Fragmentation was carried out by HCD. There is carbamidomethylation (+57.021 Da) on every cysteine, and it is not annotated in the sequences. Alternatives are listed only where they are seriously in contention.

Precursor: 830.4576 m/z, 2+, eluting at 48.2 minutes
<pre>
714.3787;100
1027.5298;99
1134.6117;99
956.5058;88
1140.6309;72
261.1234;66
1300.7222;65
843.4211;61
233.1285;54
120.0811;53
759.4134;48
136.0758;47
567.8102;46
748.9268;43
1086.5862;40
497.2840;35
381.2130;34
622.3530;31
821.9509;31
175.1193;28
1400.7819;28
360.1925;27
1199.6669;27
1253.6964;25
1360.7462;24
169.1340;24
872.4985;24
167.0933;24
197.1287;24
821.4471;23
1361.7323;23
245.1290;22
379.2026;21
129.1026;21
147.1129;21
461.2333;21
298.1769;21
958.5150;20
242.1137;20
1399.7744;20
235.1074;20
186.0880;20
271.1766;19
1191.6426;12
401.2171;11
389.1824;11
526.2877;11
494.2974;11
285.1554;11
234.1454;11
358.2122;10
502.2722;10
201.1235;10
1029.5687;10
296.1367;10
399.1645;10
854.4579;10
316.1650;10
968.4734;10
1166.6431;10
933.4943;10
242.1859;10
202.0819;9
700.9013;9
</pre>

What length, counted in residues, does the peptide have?
Residues: 14.

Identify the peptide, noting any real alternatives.
1) YPVTLDVLHQIFSK 99%

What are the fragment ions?
120.08: imm. F, 129.10: y1-H2O, 136.08: imm. Y, 147.11: y1, 233.13: a2, 234.15: y2, 261.12: b2, 298.18: int PVT, 360.19: b3, 381.21: y3, 461.23: b4, 494.30: y4, 526.29: int PVTLD, 622.35: y5, 748.93: y13++, 759.41: y6, 821.45: p-H2O++, 821.95: p-NH3++, 872.50: y7, 1086.59: y9, 1199.67: y10, 1300.72: y11, 1399.77: y12, 1400.78: y12 isotope